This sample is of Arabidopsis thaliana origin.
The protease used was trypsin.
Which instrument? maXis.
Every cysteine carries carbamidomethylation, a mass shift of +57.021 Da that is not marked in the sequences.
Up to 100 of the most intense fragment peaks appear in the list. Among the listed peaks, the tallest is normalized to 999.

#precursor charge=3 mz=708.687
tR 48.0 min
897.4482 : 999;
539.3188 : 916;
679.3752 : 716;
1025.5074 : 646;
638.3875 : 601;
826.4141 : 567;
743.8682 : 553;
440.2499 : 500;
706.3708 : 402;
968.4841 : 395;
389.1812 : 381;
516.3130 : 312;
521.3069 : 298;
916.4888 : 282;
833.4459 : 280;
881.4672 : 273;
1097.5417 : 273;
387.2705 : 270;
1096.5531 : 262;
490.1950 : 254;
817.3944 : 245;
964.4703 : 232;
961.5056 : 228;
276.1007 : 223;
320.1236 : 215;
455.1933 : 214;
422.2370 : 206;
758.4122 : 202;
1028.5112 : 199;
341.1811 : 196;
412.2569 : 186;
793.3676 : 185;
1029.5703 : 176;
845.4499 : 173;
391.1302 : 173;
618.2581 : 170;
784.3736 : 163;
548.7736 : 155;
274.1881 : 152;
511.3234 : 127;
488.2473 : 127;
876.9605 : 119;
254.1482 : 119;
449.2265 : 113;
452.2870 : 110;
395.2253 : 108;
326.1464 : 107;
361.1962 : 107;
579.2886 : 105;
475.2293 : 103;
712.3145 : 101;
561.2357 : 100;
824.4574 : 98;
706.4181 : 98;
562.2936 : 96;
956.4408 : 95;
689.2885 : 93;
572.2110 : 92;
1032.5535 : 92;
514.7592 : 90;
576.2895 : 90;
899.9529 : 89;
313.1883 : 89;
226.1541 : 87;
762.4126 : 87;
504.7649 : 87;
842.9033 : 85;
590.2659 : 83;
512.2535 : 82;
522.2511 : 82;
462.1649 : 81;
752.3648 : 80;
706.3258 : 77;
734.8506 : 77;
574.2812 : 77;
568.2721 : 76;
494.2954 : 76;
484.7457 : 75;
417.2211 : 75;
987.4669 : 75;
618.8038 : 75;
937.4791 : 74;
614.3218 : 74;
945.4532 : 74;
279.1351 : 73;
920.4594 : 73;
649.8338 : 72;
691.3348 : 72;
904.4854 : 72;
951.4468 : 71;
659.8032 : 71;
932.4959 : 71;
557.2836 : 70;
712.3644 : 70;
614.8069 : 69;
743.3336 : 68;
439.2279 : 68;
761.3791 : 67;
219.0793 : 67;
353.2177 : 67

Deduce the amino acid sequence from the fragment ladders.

The precursor ion at m/z 708.687 carries charge 3+, so its neutral mass is 2123.039 Da.

For the y series, read from the C-terminus and start from water plus a proton (19.018):
y2 274.1881: +255.1703 = a gap consistent with R + V
y3 387.2705: +113.0824 = L/I
y4 516.3130: +129.0425 = E
y5 679.3752: +163.0622 = Y
y6 826.4141: +147.0389 = M(+15.99)
y7 897.4482: +71.0341 = A
y8 968.4841: +71.0359 = A
y9 1025.5074: +57.0233 = G
y10 1096.5531: +71.0457 = A
Intact peptide (MH+) less the final y ion: 1027.49 = an open gap

b series, read from the N-terminus, beginning at a proton (1.007):
b ion 341.1811: +340.1738 = an open gap
b ion 440.2499: +99.0688 = V
b ion 539.3188: +99.0689 = V
b ion 638.3875: +99.0687 = V
b ion 824.4574: +186.0699 = a gap consistent with W, or A + D, or E + G
b ion 881.4672: +57.0098 = G
b ion 1028.5112: +147.0440 = M(+15.99)

So far the sequence reads {340.1738}VVV{186.0699}GM[+15.9949]AGAAM[+15.9949]YEL{255.1703}, with masses in place of the unread parts. L is written for L/I.

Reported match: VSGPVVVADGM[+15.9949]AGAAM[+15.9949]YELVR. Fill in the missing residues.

VSGP accounts for the 340.1738 gap (calc. 340.175).
AD accounts for the 186.0699 gap (calc. 186.064).
VR accounts for the 255.1703 gap (calc. 255.170).
Calculated mass 2123.039 Da; observed 2123.039 Da.

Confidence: secure
Peak identities: 274.1881 -> y2+, 387.2705 -> y3+, 516.3130 -> y4+, 679.3752 -> y5+, 826.4141 -> y6+, 897.4482 -> y7+, 449.2265 -> y7++, 968.4841 -> y8+, 484.7457 -> y8++, 1025.5074 -> y9+, 1096.5531 -> y10+, 548.7736 -> y10++, 793.3676 -> y15++, 842.9033 -> y16++, 341.1811 -> b4+, 440.2499 -> b5+, 539.3188 -> b6+, 638.3875 -> b7+, 824.4574 -> b9+, 881.4672 -> b10+, 1028.5112 -> b11+, 762.4126 -> y6-CH4SO+, 833.4459 -> y7-CH4SO+, 904.4854 -> y8-CH4SO+, 951.4468 -> y8-NH3+, 961.5056 -> y9-CH4SO+, 784.3736 -> y15-H2O++, 422.2370 -> b5-H2O+, 521.3069 -> b6-H2O+, 313.1883 -> a4+, 412.2569 -> a5+, 511.3234 -> a6+, 219.0793 -> internal M[+15.9949]A, 254.1482 -> internal GPV, 276.1007 -> internal GM[+15.9949]A, 353.2177 -> internal GPVV, 391.1302 -> internal ADGM[+15.9949]